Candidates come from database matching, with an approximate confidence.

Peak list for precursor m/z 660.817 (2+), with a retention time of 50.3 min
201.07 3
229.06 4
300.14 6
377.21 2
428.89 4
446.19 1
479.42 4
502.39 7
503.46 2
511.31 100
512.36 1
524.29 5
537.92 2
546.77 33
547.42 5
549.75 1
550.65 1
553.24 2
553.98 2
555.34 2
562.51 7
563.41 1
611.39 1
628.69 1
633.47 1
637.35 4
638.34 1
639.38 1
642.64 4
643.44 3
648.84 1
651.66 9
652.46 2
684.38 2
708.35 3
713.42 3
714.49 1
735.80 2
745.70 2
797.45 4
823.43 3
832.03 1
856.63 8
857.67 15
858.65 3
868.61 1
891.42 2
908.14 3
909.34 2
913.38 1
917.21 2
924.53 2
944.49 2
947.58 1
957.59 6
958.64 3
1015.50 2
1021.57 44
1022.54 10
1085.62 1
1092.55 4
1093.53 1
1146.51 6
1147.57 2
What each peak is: a2 = 201.07; b2 = 229.06; b3 = 300.14; y3 = 377.21; y9(2+) = 511.31; y4 = 524.29; y10(2+) = 546.77; y5 = 637.35; y5+i = 638.34; prec-H2O(2+) = 651.66; b7 = 684.38; y6 = 708.35; b8 = 797.45; y7 = 823.43; y8 = 924.53; b9 = 944.49; b10 = 1015.50; y9 = 1021.57; y9+i = 1022.54; y10 = 1092.55; y10+i = 1093.53; b11 = 1146.51; b11+i = 1147.57
Peptide call: DLAPTDAIM(+15.99)AMR (99%)
Monoisotopic mass: 1319.6214 Da
Intensity explained: 68%
Backbone bonds with an ion: 10 of 11
Residues whose order the peaks leave open: D1-L2

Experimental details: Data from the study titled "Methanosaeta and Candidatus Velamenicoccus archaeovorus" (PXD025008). Sample conditions: run type: fraction series; organism: Methanosaeta and Candidatus Velamenicoccus archaeovorus (enrichment culture); material: cells; medium: methanogenic medium with limonene as carbon source; fraction: gel slice 10. Protein digestion was performed with trypsin. Acquired on LTQ Orbitrap Velos with CID. Fragment masses are of low resolution, good to about 0.5 m/z.